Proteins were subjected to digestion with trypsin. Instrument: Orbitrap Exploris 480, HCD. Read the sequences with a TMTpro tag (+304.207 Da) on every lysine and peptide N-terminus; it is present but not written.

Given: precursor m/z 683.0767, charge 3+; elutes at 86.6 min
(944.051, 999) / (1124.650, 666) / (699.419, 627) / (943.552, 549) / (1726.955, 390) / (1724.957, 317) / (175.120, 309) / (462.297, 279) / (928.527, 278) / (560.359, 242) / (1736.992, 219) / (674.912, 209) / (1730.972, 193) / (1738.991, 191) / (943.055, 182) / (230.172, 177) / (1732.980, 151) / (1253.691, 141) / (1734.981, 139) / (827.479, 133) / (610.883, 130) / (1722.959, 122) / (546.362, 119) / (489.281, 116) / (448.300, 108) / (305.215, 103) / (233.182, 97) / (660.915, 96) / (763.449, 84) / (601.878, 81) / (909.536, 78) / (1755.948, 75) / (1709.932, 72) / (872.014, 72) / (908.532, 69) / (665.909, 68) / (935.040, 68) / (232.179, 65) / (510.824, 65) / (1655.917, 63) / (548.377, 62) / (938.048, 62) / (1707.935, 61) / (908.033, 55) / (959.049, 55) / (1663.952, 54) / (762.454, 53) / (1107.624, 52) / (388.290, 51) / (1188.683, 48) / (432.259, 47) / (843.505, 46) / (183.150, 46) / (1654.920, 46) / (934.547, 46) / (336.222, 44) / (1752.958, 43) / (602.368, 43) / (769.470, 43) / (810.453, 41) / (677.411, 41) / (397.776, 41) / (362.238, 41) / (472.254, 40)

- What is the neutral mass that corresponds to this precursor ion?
  2046.208 Da. Working: subtract the proton mass 1.00728 from the m/z, then multiply by 3.

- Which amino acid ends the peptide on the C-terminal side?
  R, that is, arginine.

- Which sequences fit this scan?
  GKEPVTQPLGGSIR
ID confidence: probable, 90%
Alternatives: none

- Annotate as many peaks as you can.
  1124.65 y11; 699.42 y7; 175.12 y1; 462.30 b3++; 928.53 y9; 560.36 b5++; 674.91 b7++; 1253.69 y12; 827.48 y8; 610.88 b6++; 489.28 y5; 305.22 whole tag; 601.88 b6-H2O++; 872.01 b12-NH3++; 665.91 b7-H2O++; 510.82 b4++; 1107.62 y11-NH3; 432.26 y4; 843.51 y13++; 602.37 y6; 810.45 y8-NH3; 677.41 prec-NH3+++; 397.78 b2++; 362.24 b1; 472.25 y5-NH3

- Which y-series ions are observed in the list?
  y1, y4, y5, y6, y7, y8, y9, y11, y12 and y13.